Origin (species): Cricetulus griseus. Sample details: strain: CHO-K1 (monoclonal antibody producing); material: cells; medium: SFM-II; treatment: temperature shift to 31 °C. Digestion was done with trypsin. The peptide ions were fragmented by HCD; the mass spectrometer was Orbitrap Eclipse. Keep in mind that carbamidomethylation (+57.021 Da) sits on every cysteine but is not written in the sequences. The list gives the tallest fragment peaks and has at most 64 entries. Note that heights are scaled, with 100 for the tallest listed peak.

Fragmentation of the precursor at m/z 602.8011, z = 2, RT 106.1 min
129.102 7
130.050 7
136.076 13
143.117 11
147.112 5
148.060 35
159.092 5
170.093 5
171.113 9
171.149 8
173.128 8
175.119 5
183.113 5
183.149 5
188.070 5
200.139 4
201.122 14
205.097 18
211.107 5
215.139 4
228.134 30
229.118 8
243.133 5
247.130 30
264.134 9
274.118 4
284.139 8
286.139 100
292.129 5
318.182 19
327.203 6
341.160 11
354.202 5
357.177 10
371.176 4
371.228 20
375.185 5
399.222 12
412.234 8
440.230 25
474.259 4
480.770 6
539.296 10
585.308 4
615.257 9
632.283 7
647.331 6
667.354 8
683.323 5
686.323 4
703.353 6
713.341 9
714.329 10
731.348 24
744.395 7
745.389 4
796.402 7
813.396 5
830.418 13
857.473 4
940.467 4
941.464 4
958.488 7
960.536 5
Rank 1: QYPWGVVQVE
Confidence: 0.99
Elemental formula: C57H81N13O16; Calculated monoisotopic mass: 1203.5924 Da; Precursor error: -4.0 ppm; Share of listed intensity explained: 44%; Cleavages seen: 6 of 9; Termini: one end was not made by the enzyme
Labelled peaks:
129.102 7 ?
130.050 7 y1-18
136.076 13 Y immonium
143.117 11 ?
147.112 5 ?
148.060 35 y1
159.092 5 W immonium
170.093 5 ?
171.113 9 ?
171.149 8 ?
173.128 8 ?
175.119 5 ?
183.113 5 ?
183.149 5 ?
188.070 5 ?
200.139 4 ?
201.122 14 ?
205.097 18 ?
211.107 5 ?
215.139 4 ?
228.134 30 ?
229.118 8 y2-18
243.133 5 ?
247.130 30 y2
264.134 9 a2
274.118 4 b2-18
284.139 8 ?
286.139 100 ?
292.129 5 b2
318.182 19 ?
327.203 6 int VVQ
341.160 11 int PWG
354.202 5 ?
357.177 10 y3-18
371.176 4 b3-18
371.228 20 ?
375.185 5 y3
399.222 12 ?
412.234 8 ?
440.230 25 int PWGV
474.259 4 y4
480.770 6 ?
539.296 10 int PWGVV
585.308 4 ?
615.257 9 b5-17
632.283 7 b5
647.331 6 ?
667.354 8 int PWGVVQ
683.323 5 ?
686.323 4 ?
703.353 6 a6
713.341 9 b6-18
714.329 10 b6-17
731.348 24 b6
744.395 7 ?
745.389 4 ?
796.402 7 ?
813.396 5 b7-17
830.418 13 b7
857.473 4 ?
940.467 4 b8-18
941.464 4 b8-17
958.488 7 b8
960.536 5 ?